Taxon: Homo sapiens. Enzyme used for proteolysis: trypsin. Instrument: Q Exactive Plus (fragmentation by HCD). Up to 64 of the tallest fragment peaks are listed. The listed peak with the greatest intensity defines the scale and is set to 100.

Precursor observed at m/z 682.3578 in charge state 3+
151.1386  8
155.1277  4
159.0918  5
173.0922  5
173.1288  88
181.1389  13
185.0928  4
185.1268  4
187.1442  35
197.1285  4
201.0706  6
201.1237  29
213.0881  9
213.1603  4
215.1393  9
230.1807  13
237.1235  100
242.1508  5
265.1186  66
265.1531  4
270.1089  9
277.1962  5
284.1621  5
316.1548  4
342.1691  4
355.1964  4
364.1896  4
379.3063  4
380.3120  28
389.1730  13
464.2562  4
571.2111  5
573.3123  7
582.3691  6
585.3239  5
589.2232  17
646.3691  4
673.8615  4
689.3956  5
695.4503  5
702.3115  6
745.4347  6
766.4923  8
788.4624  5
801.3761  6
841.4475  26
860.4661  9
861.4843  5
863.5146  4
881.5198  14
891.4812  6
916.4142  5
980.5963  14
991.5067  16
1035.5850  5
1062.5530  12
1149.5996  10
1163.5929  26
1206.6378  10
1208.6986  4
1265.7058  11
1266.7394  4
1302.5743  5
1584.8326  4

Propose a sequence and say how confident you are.
1. TYVPDGFGDIVDALSDPK(+4)K(+4): 99%

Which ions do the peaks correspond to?
mz,ion
151.1386,y1
237.1235,a2
265.1186,b2
270.1089,internal-PDG
364.1896,b3
380.3120,y3
582.3691,y5
589.2232,internal-PDGFGD
695.4503,y6
766.4923,y7
841.4475,y16^2
863.5146,y8-H2O
881.5198,y8
980.5963,y9
1208.6986,y11
1265.7058,y12
1584.8326,y15